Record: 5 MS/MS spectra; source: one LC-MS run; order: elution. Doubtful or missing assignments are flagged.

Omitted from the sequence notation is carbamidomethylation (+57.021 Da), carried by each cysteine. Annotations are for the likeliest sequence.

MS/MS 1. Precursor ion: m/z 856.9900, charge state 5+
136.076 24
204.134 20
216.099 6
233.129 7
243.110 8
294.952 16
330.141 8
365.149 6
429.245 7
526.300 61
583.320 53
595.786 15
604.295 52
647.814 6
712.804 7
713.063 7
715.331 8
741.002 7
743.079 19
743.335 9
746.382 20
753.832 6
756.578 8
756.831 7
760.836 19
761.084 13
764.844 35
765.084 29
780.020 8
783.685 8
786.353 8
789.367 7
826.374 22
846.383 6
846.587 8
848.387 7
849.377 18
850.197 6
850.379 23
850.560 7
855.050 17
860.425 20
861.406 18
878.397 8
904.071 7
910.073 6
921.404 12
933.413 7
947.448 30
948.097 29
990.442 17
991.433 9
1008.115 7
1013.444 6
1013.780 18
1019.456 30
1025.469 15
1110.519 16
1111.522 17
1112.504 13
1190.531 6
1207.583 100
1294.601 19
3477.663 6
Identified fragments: 204.134 y2, 429.245 y4, 526.300 y5, 583.320 y6, 746.382 y7, 860.425 y8, 947.448 y9, 1110.519 y10, 1207.583 y11, 604.295 y11++, 1294.601 y12, 647.814 y12++, 850.379 y15++, 789.367 b22+++, 1190.531 y11-NH3, 1013.444 y18-NH3++, 715.331 b7-H2O, 595.786 b11-H2O++, 216.099 QS internal, 243.110 NQ internal, 330.141 NQS internal, 136.076 immonium Y, 1111.522 y10 13C
Peptide: QPHGGQQKPSYGSGYQSHQGQQQSYNQSPYSNYGPPQGK picked at isotope +1 - 0.20 or QPHGGQQKPSYGSGYQSHQGQQQ(deam)SYNQSPYSNYGPPQGK - 0.10 or QPHGGQQKPSYGSGYQSHQGQQQSYN(deam)QSPYSNYGPPQGK - 0.10 or QPHGGQQKPSYGSGYQ(deam)SHQGQQQSYNQSPYSNYGPPQGK - 0.10

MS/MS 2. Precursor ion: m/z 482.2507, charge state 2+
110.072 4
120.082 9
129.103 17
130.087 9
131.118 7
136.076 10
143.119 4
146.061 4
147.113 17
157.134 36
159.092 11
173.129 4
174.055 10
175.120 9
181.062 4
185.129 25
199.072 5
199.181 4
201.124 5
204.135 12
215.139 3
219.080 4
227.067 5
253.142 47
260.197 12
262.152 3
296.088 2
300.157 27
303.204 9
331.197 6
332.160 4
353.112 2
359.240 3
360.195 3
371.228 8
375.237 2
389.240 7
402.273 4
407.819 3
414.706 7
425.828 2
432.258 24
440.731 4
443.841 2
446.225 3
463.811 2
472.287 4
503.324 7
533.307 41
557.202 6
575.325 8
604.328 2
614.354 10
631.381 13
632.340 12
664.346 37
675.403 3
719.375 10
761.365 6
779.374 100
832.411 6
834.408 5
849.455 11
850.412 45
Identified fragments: 175.120 y1, 262.152 y2, 375.237 y3, 432.258 y4, 533.307 y5, 664.346 y6, 779.374 y7, 850.412 y8, 185.129 b2, 300.157 b3, 761.365 y7-H2O, 157.134 a2, 173.129 LS-CO internal, 201.124 LS internal
Peptide: LADMTGLSR - 0.99
Formula: C39H70N12O14S
Monoisotopic mass: 962.4855 Da
Bonds covered: 8 of 8
Order taken from the database: none

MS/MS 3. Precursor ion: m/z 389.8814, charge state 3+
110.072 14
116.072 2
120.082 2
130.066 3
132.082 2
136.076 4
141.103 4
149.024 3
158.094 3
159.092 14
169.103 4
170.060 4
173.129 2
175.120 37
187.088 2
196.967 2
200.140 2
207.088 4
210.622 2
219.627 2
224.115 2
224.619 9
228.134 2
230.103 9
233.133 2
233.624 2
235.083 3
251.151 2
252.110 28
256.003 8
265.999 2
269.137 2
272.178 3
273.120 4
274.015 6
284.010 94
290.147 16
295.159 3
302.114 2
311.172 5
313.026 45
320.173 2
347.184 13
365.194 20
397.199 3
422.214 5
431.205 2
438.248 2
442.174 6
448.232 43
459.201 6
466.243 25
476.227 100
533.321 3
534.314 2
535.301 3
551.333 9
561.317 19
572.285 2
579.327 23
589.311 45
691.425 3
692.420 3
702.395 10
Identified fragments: 175.120 y1, 290.147 y2, 476.227 y3, 589.311 y4, 295.159 y4++, 702.395 y5, 252.110 b2, 365.194 b3, 466.243 b4, 233.624 b4++, 579.327 b5, 158.094 y1-NH3, 273.120 y2-NH3, 459.201 y3-NH3, 230.103 y3-NH3++, 572.285 y4-NH3, 235.083 b2-NH3, 347.184 b3-H2O, 448.232 b4-H2O, 224.619 b4-H2O++, 561.317 b5-H2O, 224.115 a2, 438.248 a4, 551.333 a5, 200.140 NI-CO internal, 228.134 NI internal, 302.114 WD internal, 110.072 immonium H, 159.092 immonium W
Peptide: HNITLLWDR - 0.99
Formula: C53H82N16O14
Monoisotopic mass: 1166.6196 Da
Bonds covered: 7 of 8
Order taken from the database: H1-N2

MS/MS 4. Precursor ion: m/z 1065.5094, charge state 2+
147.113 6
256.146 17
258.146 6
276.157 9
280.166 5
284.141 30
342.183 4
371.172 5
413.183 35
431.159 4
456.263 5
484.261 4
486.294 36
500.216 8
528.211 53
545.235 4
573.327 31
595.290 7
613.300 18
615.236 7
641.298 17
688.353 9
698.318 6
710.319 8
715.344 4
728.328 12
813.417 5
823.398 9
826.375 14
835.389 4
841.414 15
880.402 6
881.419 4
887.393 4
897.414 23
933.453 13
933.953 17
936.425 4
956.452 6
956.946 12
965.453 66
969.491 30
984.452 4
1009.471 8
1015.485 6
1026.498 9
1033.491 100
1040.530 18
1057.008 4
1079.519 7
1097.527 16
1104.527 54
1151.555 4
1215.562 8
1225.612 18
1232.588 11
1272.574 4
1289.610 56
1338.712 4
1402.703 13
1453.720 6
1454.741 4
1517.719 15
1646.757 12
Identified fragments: 147.113 y1, 276.157 y2, 486.294 y4, 573.327 y5, 688.353 y6, 835.389 y7, 1033.491 y9, 1104.527 y10, 1232.588 y11, 1289.610 y12, 1402.703 y13, 1517.719 y14, 1646.757 y15, 965.453 y17++, 484.261 b4, 613.300 b5, 728.328 b6, 841.414 b7, 1026.498 b9, 1097.527 b10, 258.146 y2-H2O, 969.491 y9-CH4SO, 1015.485 y9-H2O, 1040.530 y10-CH4SO, 1215.562 y11-NH3, 1225.612 y12-CH4SO, 1272.574 y12-NH3, 1453.720 y14-CH4SO, 933.453 y17-CH4SO++, 956.452 y17-H2O++, 956.946 y17-NH3++, 280.166 b3-H2O, 595.290 b5-H2O, 710.319 b6-H2O, 823.398 b7-H2O, 1009.471 b9-NH3, 1079.519 b10-H2O, 456.263 a4, 813.417 a7, 256.146 PW-CO internal, 284.141 PW internal, 371.172 SPW internal, 413.183 PWE internal, 431.159 WED internal, 500.216 SPWE internal, 528.211 PWED internal, 641.298 PWEDL internal, 698.318 PWEDLG internal, 933.953 y17-CH4SO++ 13C
Peptide: LSPWEDLGQAPTM(ox)DSPLEK - 0.99
Formula: C93H144N22O33S
Monoisotopic mass: 2128.9987 Da
Bonds covered: 14 of 18
Order taken from the database: L1-S2, P3-W4, P11-T12, P16-L17

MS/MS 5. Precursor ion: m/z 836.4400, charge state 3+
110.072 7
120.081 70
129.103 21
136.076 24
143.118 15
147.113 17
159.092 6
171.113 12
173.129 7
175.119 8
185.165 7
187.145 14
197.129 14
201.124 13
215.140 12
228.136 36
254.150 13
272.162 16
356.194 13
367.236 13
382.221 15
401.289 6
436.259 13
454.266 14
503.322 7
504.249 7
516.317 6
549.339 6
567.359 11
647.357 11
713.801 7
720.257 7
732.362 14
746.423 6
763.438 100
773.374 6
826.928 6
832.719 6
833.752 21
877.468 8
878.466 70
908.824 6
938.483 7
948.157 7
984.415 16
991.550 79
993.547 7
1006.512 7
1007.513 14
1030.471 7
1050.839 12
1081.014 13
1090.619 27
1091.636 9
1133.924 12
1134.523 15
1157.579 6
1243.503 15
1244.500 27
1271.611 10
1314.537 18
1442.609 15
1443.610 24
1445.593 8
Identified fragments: 147.113 y1, 503.322 y5, 763.438 y7, 382.221 y7++, 878.466 y8, 991.550 y9, 1090.619 y10, 171.113 b2, 272.162 b3, 129.103 y1-H2O, 254.150 b3-H2O, 367.236 b4-H2O, 454.266 b5-H2O, 567.359 b6-H2O, 143.118 a2, 173.129 VT-CO internal, 187.145 TL-CO internal, 197.129 TL-H2O internal, 201.124 VT internal, 215.140 TL internal, 228.136 LN internal, 504.249 PYSGV internal, 120.081 immonium F, 136.076 immonium Y
Peptide: AVTLSILNDNDNFVLDPYSGVIK - 0.90
Formula: C113H179N27O37
Monoisotopic mass: 2506.2955 Da
Bonds covered: 8 of 22
Order taken from the database: A1-V2, L4-F13, P17-Y18, S19-I22

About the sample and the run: The sample under study is from Homo sapiens. Peptides were generated by digestion with trypsin. Fragmentation was done with HCD.